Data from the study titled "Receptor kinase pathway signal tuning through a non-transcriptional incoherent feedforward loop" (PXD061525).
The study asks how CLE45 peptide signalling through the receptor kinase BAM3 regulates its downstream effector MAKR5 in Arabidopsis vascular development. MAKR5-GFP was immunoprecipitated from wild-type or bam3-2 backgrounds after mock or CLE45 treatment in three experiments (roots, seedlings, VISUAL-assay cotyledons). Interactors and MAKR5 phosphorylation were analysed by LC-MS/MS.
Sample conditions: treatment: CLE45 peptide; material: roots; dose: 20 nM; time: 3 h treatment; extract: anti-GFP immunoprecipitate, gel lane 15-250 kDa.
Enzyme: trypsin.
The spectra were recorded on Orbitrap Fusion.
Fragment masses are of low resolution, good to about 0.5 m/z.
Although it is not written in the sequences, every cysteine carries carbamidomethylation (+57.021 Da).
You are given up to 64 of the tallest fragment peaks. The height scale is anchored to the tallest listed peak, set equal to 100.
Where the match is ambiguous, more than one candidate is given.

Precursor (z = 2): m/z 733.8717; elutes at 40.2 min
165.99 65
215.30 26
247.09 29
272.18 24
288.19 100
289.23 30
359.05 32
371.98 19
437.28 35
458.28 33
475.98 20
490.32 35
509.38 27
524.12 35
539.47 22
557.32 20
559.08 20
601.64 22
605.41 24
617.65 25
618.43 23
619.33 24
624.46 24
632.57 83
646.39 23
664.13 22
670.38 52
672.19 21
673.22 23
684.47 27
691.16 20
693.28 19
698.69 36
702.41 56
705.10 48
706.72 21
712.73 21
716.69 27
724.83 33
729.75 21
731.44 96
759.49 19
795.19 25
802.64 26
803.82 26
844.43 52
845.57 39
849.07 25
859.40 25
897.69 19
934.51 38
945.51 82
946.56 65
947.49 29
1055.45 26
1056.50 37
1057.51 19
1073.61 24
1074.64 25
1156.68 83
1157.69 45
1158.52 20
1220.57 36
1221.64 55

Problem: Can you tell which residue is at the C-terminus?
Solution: Arginine, R.

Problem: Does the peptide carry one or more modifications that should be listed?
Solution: Yes, specifically oxidation on M2 and oxidation on M3.

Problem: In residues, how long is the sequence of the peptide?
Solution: Its length is 12 residues.

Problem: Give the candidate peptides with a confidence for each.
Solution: VM(ox)M(ox)QTLLQSDLR (very strong, 99%)

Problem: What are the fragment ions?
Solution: 288.19 = y2; 731.44 = y6; 945.51 = y8; 844.43 = y7; 1220.57 = y10; 490.32 = y4; 724.83 = parent-H2O++; 247.09 = b2; 684.47 = y11++; 1073.61 = y9

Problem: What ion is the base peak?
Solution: m/z 288.19 represents y2, namely the last 2 residues (LR), charge 1+.

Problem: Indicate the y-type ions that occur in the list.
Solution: y2, y4, y6, y7, y8, y9, y10 and y11.

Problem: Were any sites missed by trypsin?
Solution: None present.